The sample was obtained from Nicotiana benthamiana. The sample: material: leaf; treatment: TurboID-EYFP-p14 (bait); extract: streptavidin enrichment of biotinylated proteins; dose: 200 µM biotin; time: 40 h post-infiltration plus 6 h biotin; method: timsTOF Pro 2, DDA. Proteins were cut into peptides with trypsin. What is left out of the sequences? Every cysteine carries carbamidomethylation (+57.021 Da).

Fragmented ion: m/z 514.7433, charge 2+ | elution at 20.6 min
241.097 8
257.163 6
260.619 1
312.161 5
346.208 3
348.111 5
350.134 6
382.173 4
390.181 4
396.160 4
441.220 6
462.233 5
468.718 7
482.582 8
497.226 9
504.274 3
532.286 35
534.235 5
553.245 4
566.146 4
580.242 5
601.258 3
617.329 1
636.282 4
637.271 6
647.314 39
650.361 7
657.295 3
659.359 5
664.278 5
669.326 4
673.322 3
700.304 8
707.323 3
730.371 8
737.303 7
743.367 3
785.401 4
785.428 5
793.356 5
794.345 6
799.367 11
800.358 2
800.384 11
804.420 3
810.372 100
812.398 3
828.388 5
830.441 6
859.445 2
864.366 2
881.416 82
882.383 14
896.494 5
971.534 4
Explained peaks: 257.16 (y2-H2O), 346.21 (y3), 350.13 (internal-AYD), 382.17 (b3), 441.22 (y7++), 532.29 (y4), 647.31 (y5), 793.36 (y6-NH3), 810.37 (y6), 864.37 (b7-H2O), 881.42 (y7), 882.38 (b7)
Proposed sequence: FAYDWAQK
Conf.: 0.99
Modified residues: none
Elemental formula: C50H65N11O13
Calculated monoisotopic mass: 1027.4763 Da
Precursor mass error: -4.2 ppm
Explained intensity: 59%
Protein: Protein PHOX1-like (LOC107832682, A0A1S4DSB7)
Residues the ladder does not order: A6-Q7